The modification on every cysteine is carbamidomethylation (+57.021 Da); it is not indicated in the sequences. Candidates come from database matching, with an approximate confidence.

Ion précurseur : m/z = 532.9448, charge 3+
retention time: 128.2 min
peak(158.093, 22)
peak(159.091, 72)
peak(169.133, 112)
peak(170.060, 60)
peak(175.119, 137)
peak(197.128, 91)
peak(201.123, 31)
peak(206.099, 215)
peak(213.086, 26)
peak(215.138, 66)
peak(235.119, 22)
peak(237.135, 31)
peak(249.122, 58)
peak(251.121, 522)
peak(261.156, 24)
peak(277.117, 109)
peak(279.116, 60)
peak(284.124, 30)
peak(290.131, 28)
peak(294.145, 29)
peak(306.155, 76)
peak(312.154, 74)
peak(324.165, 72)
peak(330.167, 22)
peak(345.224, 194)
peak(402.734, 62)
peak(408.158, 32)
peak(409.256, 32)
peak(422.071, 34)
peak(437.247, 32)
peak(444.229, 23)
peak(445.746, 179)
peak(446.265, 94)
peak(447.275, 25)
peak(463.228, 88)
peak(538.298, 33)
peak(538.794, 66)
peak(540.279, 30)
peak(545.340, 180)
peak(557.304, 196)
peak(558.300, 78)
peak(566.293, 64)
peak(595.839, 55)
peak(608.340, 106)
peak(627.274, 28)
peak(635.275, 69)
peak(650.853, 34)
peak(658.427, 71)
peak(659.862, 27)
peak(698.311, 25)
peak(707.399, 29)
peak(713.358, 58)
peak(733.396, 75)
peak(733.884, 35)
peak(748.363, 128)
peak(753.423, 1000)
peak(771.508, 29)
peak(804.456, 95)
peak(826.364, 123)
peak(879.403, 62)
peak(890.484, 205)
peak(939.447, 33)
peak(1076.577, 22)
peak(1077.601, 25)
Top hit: MFEISVHPVPDAVR [99%]
Formula: C72H113N19O20S
Precursor mass error: -0.3 ppm
Bonds covered: 9 of 13
From protein: Acetyl-coenzyme A synthetase 2 (acsA2, Q9HV66)
Position in protein: 1-14
Marked peaks:
158.093  y1-NH3
169.133  internal PV-CO
175.119  y1
197.128  internal PV
201.123  internal IS
213.086  internal PD
235.119  internal HP
237.135  internal VH
249.122  internal FE-CO
251.121  a2
277.117  internal FE
279.116  b2
284.124  internal PDA
306.155  internal SVH-H2O
312.154  internal VPD
324.165  internal SVH
330.167  internal EIS
345.224  y3
408.158  b3
437.247  internal ISVH
445.746  y8²⁺
538.794  y10²⁺
540.279  y5-NH3
557.304  y5
650.853  y12-H2O²⁺
659.862  y12²⁺
733.396  y13²⁺
753.423  y7
890.484  y8
1076.577  y10

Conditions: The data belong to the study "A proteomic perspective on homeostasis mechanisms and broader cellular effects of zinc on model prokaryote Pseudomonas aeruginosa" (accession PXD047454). Species: Pseudomonas aeruginosa PAO1. The sample: material: cells; medium: M9 minimal medium; time: 16 h (mid-log phase). The sample was digested using trypsin. Run on Q Exactive.